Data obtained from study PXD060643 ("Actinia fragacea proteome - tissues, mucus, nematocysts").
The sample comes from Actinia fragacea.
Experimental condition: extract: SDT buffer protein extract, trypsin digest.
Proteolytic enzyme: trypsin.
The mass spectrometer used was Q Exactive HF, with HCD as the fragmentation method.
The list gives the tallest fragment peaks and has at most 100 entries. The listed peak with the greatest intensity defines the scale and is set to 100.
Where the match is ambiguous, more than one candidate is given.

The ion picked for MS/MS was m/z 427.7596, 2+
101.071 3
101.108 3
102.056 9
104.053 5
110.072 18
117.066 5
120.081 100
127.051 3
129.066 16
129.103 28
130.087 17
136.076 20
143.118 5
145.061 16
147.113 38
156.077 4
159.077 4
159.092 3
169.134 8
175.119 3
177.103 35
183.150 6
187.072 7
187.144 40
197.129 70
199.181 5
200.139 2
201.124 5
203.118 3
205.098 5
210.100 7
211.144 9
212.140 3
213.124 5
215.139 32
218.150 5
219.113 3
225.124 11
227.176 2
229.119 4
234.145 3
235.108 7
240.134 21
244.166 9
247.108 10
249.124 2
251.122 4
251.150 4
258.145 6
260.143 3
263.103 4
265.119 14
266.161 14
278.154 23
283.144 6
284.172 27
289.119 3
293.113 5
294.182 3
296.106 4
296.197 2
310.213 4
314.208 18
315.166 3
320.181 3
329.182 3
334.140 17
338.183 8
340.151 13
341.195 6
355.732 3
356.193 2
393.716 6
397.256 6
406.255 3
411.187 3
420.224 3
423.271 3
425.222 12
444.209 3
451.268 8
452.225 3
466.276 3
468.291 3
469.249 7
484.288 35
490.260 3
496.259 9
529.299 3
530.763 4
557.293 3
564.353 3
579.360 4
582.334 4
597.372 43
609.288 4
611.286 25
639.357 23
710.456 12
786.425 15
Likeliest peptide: [+43.0058]-TLLSIHK
Confidence in the match: 30%
Runners-up: [+43.0058]-TLISIHK [30%]; [+43.0058]-TLLSLHK [30%]
Leucine and isoleucine cannot be told apart here.
Identified fragments for the first candidate: immonium K (101.108) | immonium H (110.072) | a1 (117.066) | y1-H2O (129.103) | y1-NH3 (130.087) | b1 (145.061) | y1 (147.113) | b2-H2O (240.134) | b2 (258.145) | y2-H2O (266.161) | y2 (284.172) | internal LLS-H2O (296.197) | internal LLS (314.208) | internal SIH (338.183) | y6++ (355.732) | y3 (397.256) | internal LSIH (451.268) | y4-H2O (466.276) | y4 (484.288) | y5-H2O (579.360) | y5 (597.372) | y6 (710.456)